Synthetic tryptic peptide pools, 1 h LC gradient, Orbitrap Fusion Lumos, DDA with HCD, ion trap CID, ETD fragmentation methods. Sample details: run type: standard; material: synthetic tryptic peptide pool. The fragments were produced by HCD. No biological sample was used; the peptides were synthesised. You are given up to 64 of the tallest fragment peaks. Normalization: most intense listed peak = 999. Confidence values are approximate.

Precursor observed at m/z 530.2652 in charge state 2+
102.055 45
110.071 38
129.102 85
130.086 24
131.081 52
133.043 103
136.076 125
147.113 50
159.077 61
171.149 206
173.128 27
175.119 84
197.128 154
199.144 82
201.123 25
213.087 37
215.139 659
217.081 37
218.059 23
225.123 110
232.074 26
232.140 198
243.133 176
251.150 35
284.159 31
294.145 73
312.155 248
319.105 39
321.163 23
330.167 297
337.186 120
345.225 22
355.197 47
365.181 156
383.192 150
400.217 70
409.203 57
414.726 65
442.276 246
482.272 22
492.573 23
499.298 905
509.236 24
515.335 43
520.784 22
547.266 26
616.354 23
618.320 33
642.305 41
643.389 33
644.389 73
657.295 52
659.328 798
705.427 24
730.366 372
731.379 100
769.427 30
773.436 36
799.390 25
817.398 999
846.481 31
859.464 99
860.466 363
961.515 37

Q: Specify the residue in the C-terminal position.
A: The residue is arginine (R).

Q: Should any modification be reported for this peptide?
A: Yes (carbamidomethylation on C5).

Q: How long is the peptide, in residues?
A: 10 residues long.

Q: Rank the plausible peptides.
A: ELSAC(cam)GPLGR, almost certain, 99%

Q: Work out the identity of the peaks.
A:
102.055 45 a1
110.071 38 ?
129.102 85 ?
130.086 24 ?
131.081 52 int(SA-CO)
133.043 103 Imm-C(cam)
136.076 125 ?
147.113 50 ?
159.077 61 int(SA)
171.149 206 ?
173.128 27 int(LS-CO)
175.119 84 y1
197.128 154 ?
199.144 82 ?
201.123 25 int(LS)
213.087 37 ?
215.139 659 a2
217.081 37 ?
218.059 23 int(C(cam)G)
225.123 110 b2-H2O
232.074 26 int(AC(cam))
232.140 198 y2
243.133 176 b2
251.150 35 ?
284.159 31 ?
294.145 73 ?
312.155 248 b3-H2O
319.105 39 int(SAC(cam))
321.163 23 ?
330.167 297 b3
337.186 120 ?
345.225 22 y3
355.197 47 ?
365.181 156 ?
383.192 150 b4-H2O
400.217 70 ?
409.203 57 y8(2+)
414.726 65 ?
442.276 246 y4
482.272 22 y5-NH3
492.573 23 ?
499.298 905 y5
509.236 24 ?
515.335 43 ?
520.784 22 ?
547.266 26 ?
616.354 23 ?
618.320 33 ?
642.305 41 y6-NH3
643.389 33 ?
644.389 73 ?
657.295 52 ?
659.328 798 y6
705.427 24 ?
730.366 372 y7
731.379 100 y7 iso1
769.427 30 ?
773.436 36 ?
799.390 25 y8-H2O
817.398 999 y8
846.481 31 ?
859.464 99 ?
860.466 363 ?
961.515 37 ?

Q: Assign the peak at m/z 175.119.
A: Ion: y1. m/z: 175.119. Corresponds to the last residue (R), charge 1+.